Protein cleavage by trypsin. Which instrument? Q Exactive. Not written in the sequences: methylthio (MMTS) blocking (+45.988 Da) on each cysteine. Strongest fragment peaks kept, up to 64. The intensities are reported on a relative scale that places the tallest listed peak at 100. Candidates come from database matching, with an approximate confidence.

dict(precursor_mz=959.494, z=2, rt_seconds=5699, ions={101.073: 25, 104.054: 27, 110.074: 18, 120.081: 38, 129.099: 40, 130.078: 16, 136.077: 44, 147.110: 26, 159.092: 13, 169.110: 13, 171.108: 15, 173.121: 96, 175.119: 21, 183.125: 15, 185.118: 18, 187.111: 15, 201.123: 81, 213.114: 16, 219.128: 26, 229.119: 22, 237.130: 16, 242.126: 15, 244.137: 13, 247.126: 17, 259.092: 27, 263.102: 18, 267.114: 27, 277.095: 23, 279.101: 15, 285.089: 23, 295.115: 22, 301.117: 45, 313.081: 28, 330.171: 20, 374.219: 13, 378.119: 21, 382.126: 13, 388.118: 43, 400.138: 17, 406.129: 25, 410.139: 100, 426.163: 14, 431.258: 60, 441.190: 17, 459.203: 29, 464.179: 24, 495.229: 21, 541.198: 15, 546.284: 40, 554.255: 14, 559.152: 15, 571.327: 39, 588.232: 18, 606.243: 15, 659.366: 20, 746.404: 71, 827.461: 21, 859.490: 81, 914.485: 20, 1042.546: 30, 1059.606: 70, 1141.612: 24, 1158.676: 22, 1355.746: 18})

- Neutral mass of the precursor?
  1916.973 Da = 2 × (m/z − 1.00728).

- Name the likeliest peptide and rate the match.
  DGQYVTLVQSGAQPIWR (firm)

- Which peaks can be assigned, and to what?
  b3 = 301.117 | immonium Y = 136.077 | y9 = 1042.546 | b4 = 464.179 | y10 = 1141.612 | y7 = 827.461 | y1 = 175.119 | y8 = 914.485 | y12 = 1355.746 | immonium W = 159.092